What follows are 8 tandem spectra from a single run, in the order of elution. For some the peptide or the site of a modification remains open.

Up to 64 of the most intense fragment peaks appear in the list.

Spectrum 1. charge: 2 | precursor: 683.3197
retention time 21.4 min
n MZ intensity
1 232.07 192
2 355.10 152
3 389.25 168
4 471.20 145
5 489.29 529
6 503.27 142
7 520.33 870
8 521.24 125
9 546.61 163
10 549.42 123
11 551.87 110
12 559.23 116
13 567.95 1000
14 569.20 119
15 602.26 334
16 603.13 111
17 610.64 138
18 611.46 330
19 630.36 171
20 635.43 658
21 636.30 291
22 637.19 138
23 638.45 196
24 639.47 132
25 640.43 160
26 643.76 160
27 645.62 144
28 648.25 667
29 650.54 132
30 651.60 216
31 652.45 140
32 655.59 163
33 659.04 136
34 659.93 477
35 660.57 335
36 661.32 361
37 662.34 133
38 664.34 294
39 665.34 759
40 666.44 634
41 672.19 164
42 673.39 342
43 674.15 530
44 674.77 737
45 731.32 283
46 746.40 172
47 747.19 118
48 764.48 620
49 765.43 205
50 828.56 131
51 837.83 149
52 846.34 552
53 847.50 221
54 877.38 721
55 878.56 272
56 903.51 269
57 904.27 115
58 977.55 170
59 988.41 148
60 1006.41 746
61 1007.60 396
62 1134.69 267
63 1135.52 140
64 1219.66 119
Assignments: b2 232.07; y3 389.25; b4-18 471.20; b4 489.29; y4 520.33; y4 13C 521.24; y9^2+ 567.95; b5 602.26; b5 13C 603.13; y10^2+ 611.46; y5 635.43; y5 13C 636.30; precursor-18^2+ 674.77; b6 731.32; y6 764.48; y6 13C 765.43; b7 846.34; b7 13C 847.50; y7 877.38; y7 13C 878.56; y8-18 988.41; y8 1006.41; y8 13C 1007.60
Match: (+57.02)-SSKELEDMNQK
Est. probability: 70%

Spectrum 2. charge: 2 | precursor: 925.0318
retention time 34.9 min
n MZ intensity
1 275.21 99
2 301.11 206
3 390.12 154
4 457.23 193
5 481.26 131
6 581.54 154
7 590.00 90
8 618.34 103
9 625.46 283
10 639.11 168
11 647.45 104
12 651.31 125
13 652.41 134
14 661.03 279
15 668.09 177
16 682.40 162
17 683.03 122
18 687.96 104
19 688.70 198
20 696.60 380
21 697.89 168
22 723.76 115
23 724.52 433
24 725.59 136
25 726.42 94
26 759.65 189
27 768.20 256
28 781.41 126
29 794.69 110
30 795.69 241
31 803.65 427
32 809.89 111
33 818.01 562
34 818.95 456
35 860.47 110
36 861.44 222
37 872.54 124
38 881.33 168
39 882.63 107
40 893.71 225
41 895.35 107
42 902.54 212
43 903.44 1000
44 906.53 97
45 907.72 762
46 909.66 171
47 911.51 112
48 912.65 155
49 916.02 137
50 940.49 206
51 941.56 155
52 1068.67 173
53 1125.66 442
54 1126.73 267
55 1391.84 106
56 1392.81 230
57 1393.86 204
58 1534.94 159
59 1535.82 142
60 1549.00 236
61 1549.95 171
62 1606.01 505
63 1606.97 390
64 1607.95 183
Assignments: y5 457.23; b6 682.40; y8 724.52; y8 13C 725.59; b14^2+ 768.20; b15^2+ 803.65; y15^2+ 818.01; y9 909.66; precursor-18^2+ 916.02; b8 940.49; b8 13C 941.56; b9 1125.66; b9 13C 1126.73; b12 1392.81; b12 13C 1393.86; b14 1534.94; b14 13C 1535.82; b15 1606.01; b15 13C 1606.97
Match: TIPITREEK(+57.02)PAVAAAPK
Est. probability: 75%

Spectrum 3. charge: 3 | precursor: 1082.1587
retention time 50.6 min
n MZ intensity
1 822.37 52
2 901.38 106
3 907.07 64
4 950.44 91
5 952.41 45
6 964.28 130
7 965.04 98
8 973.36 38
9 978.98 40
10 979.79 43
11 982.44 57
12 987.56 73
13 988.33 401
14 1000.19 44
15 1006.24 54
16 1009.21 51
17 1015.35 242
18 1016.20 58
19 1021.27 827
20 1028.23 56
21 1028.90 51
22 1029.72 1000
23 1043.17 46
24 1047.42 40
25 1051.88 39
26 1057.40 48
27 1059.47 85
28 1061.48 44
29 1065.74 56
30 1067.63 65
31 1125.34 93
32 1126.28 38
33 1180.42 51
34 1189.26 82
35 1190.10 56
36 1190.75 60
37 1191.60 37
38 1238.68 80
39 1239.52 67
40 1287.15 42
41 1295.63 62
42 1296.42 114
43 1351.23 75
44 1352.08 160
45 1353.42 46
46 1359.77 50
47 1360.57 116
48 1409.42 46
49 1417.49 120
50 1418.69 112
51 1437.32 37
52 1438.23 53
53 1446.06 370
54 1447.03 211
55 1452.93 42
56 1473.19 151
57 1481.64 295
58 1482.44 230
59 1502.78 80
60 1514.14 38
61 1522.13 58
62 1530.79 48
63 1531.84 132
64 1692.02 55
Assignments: no assignments
Match: no peptide assigned

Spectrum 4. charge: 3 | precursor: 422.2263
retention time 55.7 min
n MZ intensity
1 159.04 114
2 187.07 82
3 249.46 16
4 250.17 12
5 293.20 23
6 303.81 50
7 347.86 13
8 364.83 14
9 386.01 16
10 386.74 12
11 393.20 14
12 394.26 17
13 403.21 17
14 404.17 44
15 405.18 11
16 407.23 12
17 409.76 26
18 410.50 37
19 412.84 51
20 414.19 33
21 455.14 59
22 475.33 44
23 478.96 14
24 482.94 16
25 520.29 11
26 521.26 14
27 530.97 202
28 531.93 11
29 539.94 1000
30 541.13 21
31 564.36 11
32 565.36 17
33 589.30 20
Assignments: a2 159.04; b2 187.07; y6^2+ 409.76; y7^2+ 475.33; y8-18^2+ 530.97; y8^2+ 539.94; y9^2+ 589.30
Match: SVEMLK(+57.02)EMIK
Est. probability: 25%
Other possibilities: SVEM(+57.02)LKEMIK - 5%; SVEMLKEM(+57.02)IK - 5%
Too few site-determining ions to place the modification firmly.

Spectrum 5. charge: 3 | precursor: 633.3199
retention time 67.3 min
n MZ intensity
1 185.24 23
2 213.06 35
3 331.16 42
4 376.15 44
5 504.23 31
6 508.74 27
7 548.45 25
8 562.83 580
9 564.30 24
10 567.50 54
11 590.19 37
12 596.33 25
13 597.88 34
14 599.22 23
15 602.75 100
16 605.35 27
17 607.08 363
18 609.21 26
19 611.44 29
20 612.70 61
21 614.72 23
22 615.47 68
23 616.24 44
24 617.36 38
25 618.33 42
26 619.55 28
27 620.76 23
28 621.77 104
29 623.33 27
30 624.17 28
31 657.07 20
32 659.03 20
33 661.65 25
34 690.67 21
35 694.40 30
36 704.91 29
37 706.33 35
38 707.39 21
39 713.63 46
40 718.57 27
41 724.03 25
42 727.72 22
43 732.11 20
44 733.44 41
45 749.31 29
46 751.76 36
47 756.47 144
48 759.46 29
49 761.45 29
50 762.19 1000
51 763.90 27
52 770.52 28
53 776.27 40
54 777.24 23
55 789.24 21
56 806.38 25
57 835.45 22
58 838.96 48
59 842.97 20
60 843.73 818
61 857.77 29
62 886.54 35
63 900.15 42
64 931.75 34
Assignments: no assignments
Match: no peptide assigned

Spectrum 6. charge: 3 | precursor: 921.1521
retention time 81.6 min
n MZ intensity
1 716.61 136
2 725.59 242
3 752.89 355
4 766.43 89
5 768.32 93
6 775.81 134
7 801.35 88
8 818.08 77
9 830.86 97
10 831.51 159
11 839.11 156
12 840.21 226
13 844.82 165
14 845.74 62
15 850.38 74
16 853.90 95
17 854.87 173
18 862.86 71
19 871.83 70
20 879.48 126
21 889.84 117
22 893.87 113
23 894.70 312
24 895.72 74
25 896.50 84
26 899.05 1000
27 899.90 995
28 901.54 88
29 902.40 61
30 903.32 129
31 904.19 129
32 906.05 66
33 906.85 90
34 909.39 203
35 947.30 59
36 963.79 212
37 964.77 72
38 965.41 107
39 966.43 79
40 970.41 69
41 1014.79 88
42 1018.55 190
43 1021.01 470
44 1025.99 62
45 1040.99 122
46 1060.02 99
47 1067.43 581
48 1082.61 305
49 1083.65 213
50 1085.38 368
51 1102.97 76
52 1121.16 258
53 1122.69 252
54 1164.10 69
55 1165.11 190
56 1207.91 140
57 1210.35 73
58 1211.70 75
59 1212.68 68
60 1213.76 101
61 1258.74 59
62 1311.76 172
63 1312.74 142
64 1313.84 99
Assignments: no assignments
Match: no peptide assigned

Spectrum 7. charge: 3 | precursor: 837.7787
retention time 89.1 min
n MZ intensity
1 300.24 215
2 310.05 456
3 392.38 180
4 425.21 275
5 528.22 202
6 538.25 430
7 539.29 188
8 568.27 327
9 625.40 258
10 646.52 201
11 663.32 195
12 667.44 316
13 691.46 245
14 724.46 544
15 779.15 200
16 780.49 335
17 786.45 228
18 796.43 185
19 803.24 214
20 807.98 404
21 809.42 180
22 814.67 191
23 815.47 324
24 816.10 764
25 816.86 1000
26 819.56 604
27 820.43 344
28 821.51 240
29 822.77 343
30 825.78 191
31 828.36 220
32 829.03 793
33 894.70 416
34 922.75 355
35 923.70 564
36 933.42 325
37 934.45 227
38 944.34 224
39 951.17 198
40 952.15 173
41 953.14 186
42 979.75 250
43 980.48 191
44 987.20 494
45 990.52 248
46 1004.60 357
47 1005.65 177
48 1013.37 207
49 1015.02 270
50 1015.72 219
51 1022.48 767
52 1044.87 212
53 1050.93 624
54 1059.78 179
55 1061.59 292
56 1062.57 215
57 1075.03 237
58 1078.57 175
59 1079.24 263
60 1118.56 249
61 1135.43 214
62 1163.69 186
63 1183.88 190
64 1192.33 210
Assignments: no assignments
Match: unknown

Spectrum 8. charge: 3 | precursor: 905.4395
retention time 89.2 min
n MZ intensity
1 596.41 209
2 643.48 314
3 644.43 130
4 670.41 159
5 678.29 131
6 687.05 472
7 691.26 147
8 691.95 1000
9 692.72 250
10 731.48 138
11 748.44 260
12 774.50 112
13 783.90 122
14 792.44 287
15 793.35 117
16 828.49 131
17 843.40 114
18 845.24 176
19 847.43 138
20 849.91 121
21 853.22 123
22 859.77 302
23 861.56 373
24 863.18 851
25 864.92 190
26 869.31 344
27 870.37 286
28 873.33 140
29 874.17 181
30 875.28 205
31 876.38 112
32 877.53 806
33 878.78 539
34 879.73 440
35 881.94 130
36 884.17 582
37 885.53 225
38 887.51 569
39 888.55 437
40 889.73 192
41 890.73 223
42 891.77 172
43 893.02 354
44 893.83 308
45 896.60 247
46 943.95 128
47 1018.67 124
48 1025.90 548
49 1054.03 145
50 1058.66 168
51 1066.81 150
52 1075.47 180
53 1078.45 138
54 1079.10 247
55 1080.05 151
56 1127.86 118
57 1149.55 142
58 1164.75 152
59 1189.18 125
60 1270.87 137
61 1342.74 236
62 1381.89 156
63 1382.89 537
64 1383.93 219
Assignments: y12^2+ 687.05; b6 828.49; y16^2+ 943.95; y17^2+ 1025.90; y9 1075.47; b18^2+ 1127.86; b10 1342.74
Match: YVW(+3.99)LVYEQEQPLSC(+57.02)DEPILSNK
Est. probability: 35%

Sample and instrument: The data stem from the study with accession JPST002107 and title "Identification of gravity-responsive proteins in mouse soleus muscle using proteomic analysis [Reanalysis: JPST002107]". Organism(s): Mus musculus. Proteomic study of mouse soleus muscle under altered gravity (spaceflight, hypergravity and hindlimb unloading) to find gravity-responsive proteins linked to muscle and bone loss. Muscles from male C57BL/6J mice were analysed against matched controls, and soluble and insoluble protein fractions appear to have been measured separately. Experimental condition: strain: C57BL/6J; material: soleus muscle; treatment: hypergravity. The digest was prepared with trypsin. Measurements were performed with LTQ Orbitrap Elite as the instrument. The fragment scans are low resolution (about ±0.5 m/z).